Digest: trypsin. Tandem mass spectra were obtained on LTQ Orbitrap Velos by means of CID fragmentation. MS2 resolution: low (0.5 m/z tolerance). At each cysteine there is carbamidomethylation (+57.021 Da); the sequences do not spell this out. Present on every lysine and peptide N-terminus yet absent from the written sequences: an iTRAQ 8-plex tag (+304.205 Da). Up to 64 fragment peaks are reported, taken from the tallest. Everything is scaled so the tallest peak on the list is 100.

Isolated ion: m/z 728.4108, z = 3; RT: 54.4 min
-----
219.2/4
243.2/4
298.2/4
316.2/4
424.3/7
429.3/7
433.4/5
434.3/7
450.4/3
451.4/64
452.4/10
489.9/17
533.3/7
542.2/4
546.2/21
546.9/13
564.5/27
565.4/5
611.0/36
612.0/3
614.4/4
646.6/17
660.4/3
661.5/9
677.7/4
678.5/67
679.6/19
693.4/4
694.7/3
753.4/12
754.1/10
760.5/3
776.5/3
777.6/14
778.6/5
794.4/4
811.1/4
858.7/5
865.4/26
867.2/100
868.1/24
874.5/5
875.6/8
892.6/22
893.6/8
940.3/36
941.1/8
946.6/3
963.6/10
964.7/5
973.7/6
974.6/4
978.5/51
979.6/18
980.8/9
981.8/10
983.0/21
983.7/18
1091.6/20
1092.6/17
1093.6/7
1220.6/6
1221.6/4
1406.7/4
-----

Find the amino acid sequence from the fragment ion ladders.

The 3+ precursor ion, m/z 728.4108, has neutral mass 2182.211 Da.

y series read C-terminus first; origin at water plus a proton (19.018):
y1 451.4: +432.4 = K(+304.21)
y2 564.5: +113.1 = L/I
y3 678.5: +114.0 = N
y4 777.6: +99.1 = V
y5 892.6: +115.0 = D
y6 963.6: +71.0 = A
How far from the last y ion to MH+? 1219.6 = a gap that this step does not resolve

b ladder, starting at 1.007 for a proton, read from the N-terminus:
b2 533.3: +532.3 = maybe D + L/I, or E + V, or M + P, or N + N, after taking off the terminal +304.21; order not shown
b3 693.4: +160.1 = C(+57.02)
b4 794.4: +101.0 = T
b5 865.4: +71.0 = A
b6 978.5: +113.1 = L/I
b7 1091.6: +113.1 = L/I
b8 1220.6: +129.0 = E
b(n) 1406.7: +186.1 = maybe W, or A + D, or E + G, or S + V; order not shown

These singly charged ions give only part of the sequence: (532.3 Da)CTALLEADVNLK. I and L are not distinguished.

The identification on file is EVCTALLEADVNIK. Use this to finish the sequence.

Gap 532.3 -> (itraq8)-EV (532.316)
Its calculated mass is 2182.213 Da, and the precursor gives 2182.211.

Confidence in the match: 99%
Peak annotations:
451.4 → y1
452.4 → y1 13C
489.9 → b6(2+)
533.3 → b2
546.2 → b7(2+)
564.5 → y2
565.4 → y2 13C
611.0 → b8(2+)
646.6 → b9(2+)
661.5 → y3-NH3
678.5 → y3
679.6 → y3 13C
693.4 → b3
753.4 → b11(2+)
760.5 → y4-NH3
776.5 → b4-H2O
777.6 → y4
778.6 → y4 13C
794.4 → b4
865.4 → b5
867.2 → b13(2+)
874.5 → y5-H2O
875.6 → y13(2+) or y5-NH3
892.6 → y5
893.6 → y5 13C
946.6 → y6-NH3
963.6 → y6
964.7 → y6 13C
978.5 → b6
979.6 → b6 13C
1091.6 → b7
1220.6 → b8
1221.6 → b8 13C
1406.7 → b10